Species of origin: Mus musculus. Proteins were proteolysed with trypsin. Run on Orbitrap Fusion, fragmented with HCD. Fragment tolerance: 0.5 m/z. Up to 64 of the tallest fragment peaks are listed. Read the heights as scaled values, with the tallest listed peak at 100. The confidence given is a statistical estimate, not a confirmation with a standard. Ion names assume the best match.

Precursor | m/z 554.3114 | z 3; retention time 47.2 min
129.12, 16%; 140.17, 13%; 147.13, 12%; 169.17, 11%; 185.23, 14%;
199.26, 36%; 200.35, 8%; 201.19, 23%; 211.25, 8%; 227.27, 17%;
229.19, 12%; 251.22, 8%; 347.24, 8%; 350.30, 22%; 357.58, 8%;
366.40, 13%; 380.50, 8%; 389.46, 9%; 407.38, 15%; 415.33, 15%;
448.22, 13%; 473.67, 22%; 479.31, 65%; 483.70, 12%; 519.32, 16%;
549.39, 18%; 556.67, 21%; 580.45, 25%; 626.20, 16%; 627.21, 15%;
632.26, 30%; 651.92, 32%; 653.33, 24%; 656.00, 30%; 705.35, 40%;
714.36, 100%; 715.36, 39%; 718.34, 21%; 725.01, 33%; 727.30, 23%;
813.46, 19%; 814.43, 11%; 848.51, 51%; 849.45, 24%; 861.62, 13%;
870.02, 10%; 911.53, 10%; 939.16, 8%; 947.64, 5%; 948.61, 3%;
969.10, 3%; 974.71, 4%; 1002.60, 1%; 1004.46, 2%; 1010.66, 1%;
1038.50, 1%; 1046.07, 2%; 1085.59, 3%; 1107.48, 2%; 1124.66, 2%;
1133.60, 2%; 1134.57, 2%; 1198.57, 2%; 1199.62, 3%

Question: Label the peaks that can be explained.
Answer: y(6) (714.36), b(8) (848.51), y(6) isotope (715.36), y(13)²⁺ (725.01), b(8) isotope (849.45), b(3) (350.30), y(7) (813.46), y(1)-H2O (129.12), y(3) (415.33), y(7)²⁺ (407.38), a(2) (185.23), y(13)³⁺ (483.70), y(1) (147.13), y(7) isotope (814.43), b(7)²⁺ (389.46), b(7)-H2O²⁺ (380.50), b(9) (947.64), b(9) isotope (948.61), y(10) (1085.59), b(10) (1004.46), y(11) (1198.57), b(11) (1133.60), b(11) isotope (1134.57)

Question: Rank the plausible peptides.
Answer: IVHILSNAVGEIHMK
Assignment confidence: confident
Next best: none

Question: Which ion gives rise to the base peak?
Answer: m/z 714.36 represents y(6), namely the last 6 residues (GEIHMK), charge 1+.

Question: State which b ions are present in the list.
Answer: b3, b7, b8, b9, b10 and b11.

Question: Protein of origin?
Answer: Amyloid-beta A4 precursor protein-binding family A member 1 (Apba1, B2RUJ5), residues 809 to 823.